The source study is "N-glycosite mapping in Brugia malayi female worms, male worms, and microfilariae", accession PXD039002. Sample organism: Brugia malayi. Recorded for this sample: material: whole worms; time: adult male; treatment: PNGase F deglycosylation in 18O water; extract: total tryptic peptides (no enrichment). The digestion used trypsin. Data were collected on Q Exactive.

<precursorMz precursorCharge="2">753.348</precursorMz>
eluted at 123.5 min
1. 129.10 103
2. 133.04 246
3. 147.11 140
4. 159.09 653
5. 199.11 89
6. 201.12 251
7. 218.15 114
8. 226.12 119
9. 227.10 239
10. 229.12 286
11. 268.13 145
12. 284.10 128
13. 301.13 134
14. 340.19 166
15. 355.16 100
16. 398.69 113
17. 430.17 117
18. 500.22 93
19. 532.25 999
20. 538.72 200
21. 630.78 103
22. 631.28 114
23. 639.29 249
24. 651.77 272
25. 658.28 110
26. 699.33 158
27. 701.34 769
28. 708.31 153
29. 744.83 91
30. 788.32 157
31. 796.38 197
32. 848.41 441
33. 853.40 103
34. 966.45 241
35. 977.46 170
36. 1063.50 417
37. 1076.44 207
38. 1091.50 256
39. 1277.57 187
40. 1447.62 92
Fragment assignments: 147.11 y(1); 218.15 y(2); 701.34 y(6); 848.41 y(7); 977.46 y(8); 1091.50 y(9); 1277.57 y(10); 639.29 y(10)²⁺; 229.12 b(2); 658.28 b(5); 129.10 y(1)-H2O; 630.78 y(10)-NH3²⁺; 788.32 b(6)-NH3; 201.12 a(2); 744.83 precursor-NH3²⁺; 226.12 internal PQ; 301.13 internal WN; 355.16 internal PQE; 430.17 internal EWN; 159.09 Imm-W; 631.28 y(10)-NH3²⁺ iso1
Best match: VEWNEFPQEEAK
Conf.: 99%
Mods: none
Molecular formula: C68H96N16O23
Calculated mass: 1504.6834 Da
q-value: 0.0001
Observed mass: 1504.681 Da